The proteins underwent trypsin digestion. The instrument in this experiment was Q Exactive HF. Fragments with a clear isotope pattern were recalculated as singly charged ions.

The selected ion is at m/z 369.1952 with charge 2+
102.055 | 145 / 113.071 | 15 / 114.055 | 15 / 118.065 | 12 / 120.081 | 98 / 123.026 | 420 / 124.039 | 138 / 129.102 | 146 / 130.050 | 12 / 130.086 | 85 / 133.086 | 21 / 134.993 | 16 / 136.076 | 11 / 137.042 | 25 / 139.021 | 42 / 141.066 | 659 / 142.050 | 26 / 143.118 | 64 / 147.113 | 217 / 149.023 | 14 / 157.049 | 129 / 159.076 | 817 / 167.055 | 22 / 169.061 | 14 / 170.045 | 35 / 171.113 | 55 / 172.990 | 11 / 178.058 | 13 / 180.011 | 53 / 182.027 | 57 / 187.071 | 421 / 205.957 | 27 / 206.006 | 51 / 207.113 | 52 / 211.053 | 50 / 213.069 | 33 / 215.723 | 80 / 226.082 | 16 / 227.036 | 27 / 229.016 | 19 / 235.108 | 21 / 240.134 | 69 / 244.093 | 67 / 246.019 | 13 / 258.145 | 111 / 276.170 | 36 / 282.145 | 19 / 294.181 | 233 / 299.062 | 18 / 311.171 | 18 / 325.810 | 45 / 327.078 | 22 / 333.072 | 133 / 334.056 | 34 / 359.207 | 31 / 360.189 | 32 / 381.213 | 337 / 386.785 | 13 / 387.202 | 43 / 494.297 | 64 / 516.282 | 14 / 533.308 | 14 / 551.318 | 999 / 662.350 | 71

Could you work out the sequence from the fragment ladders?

In neutral form, the 2+ precursor at m/z 369.1952 has a mass of 736.376 Da.

Reading the y ions from the C-terminus, with water plus a proton (19.018) as the start:
y1 147.113: +128.095 = K
y2 294.181: +147.068 = F
y3 381.213: +87.032 = S
y4 494.297: +113.084 = L/I
y5 551.318: +57.021 = G
What remains between the final y ion and the whole peptide (MH+)? 186.07 = possibly W, or A + D, or E + G

b series, read from the N-terminus, beginning at a proton (1.007):
b? 187.071: +186.064 = possibly W, or A + D, or E + G
b? 244.093: +57.022 = G

From these steps alone: <186.064>GLSFK. L stands for leucine or isoleucine, which have the same mass.

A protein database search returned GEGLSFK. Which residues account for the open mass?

- GE: calculated 186.064, observed 186.064
Whole peptide: calculated 736.376 Da, measured 736.376.

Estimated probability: 99%
Annotation: 147.113 [y1], 294.181 [y2], 381.213 [y3], 494.297 [y4], 551.318 [y5], 187.071 [b2], 244.093 [b3], 129.102 [y1-H2O], 130.086 [y1-NH3], 276.170 [y2-H2O], 533.308 [y5-H2O], 662.350 [y6-H2O], 169.061 [b2-H2O], 226.082 [b3-H2O], 159.076 [a2], 360.189 [precursor-H2O 2+], 143.118 [GL-CO internal], 171.113 [GL internal], 207.113 [SF-CO internal], 235.108 [SF internal], 240.134 [GLS-H2O internal], 258.145 [GLS internal], 102.055 [immonium E], 120.081 [immonium F]